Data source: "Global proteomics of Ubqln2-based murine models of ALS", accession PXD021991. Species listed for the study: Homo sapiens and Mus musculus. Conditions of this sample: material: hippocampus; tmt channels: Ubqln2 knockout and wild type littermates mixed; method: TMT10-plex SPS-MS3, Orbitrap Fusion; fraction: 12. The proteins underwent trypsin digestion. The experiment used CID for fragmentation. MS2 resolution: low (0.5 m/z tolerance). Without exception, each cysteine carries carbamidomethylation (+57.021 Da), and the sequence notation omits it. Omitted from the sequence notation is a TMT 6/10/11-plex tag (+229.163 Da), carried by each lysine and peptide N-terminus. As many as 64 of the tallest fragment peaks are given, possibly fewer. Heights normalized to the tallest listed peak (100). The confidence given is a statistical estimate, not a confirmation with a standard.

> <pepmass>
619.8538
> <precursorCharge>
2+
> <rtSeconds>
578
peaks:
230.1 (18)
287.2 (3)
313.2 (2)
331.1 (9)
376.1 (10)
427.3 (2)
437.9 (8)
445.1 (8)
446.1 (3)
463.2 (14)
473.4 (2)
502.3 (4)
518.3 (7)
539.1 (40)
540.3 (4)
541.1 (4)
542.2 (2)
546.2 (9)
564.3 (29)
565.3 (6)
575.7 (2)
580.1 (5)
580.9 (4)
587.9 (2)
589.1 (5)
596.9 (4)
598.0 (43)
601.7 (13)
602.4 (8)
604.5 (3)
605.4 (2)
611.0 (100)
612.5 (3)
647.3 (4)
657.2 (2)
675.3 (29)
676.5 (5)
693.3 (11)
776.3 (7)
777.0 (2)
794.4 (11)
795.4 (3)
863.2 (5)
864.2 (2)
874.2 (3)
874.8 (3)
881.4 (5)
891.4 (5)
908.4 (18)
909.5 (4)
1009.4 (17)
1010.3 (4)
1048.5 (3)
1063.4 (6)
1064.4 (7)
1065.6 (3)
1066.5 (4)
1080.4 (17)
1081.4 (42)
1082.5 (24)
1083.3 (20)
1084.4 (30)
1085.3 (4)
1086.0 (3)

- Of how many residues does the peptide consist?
  The peptide has 7 residues.

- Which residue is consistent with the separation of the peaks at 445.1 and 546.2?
  Gap: 101.1 | Match: threonine (T) | Residue mass: 101.0

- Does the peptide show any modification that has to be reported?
  None.

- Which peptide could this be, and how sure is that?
  TNTETSK
Assignment confidence: confident, 99%

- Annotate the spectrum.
  611.0 precursor-H2O++; 564.3 y3; 675.3 b4; 908.4 y6; 463.2 y2; 693.3 y4; 794.4 y5; 376.1 y1; 546.2 b3; 331.1 b1; 445.1 b2; 776.3 b5; 518.3 a3; 565.3 y3 iso1; 891.4 y6-NH3; 676.5 b4 iso1; 909.5 y6 iso1; 647.3 a4; 446.1 b2 iso1; 795.4 y5 iso1; 657.2 b4-H2O; 427.3 b2-H2O

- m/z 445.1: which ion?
  mz=445.1; ion=b2; description=the first 2 residues (TN), charge 1+

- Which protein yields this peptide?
  AP-1 complex subunit gamma-1 (AP1G1, O43747, Homo sapiens), residues 276 to 282 (other genes whose proteins hold it: 2).

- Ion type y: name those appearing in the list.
  y1, y2, y3, y4, y5 and y6.